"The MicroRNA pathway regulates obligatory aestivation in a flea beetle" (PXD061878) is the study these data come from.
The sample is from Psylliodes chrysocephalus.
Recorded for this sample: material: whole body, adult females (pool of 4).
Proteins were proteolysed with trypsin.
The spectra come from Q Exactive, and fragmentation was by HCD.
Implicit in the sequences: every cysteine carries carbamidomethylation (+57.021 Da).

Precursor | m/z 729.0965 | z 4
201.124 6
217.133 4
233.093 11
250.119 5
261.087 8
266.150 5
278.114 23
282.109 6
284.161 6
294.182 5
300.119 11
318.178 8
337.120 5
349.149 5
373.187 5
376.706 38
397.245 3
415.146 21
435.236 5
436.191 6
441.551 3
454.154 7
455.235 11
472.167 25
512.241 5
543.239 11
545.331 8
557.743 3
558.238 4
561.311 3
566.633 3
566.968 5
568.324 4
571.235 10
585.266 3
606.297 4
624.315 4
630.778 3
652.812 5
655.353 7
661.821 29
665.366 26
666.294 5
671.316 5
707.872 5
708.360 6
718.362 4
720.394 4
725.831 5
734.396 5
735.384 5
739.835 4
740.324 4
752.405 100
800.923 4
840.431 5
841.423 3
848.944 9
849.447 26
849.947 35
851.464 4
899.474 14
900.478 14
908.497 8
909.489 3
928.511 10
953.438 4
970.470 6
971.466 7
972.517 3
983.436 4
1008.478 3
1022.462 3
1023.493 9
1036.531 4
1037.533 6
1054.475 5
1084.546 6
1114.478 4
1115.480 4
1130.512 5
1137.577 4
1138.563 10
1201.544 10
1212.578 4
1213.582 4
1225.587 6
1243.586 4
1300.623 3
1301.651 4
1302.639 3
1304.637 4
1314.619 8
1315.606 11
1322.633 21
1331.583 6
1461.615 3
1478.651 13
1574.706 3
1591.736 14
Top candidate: YNACLWLHSDAFIPSDDGVPSLHGNK (confident)
Modified residues: only the fixed ones; Chemical formula: C130H189N35O40S; Explained intensity: 52%; Bond coverage: 13 of 25; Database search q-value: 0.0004; Source protein: Uncharacterized protein (PSYICH_LOCUS7876, A0A9P0CSJ1); Position in protein: 69-94; Protein's organism: Psylliodes chrysocephalus; Precursor neutral mass: 2912.357 Da; Order taken from the database: Y1-N2, C4-D10, S15-D17, G18-V19, G24-K26
What each peak is: 752.405 is y7, 376.706 is y7^2, 661.821 is y13^2, 472.167 is int PSDDG, 278.114 is b2, 1322.633 is y13, 415.146 is int PSDD, 1591.736 is b13, 1478.651 is b12, 300.119 is int PSD, 455.235 is y4, 571.235 is int PSDDGV, 318.178 is y3, 908.497 is y9, 261.087 is b2-NH3, 655.353 is y6, 284.161 is int VPS, 201.124 is int SL, 1331.583 is b11, 1225.587 is y12, 282.109 is int PSD-H2O, 735.384 is y7-NH3, 349.149 is b3, 734.396 is y7-H2O, 435.236 is int PSLH, 666.294 is b11^2, 250.119 is a2, 266.150 is int VPS-H2O, 652.812 is y13-H2O^2, 718.362 is y14^2, 739.835 is b12^2, 568.324 is y5, 606.297 is int PSLHGN, 1574.706 is b13-NH3, 1461.615 is b12-NH3, 630.778 is b10^2, 441.551 is y13^3, 397.245 is int VPSL
Probably co-isolated: GGPVHIDYNCVPSVIYTHPEVGWVGR (4+, m/z 727.86): 561.311 is b6, 899.474 is y8, 1036.531 is y9, 1137.577 is y10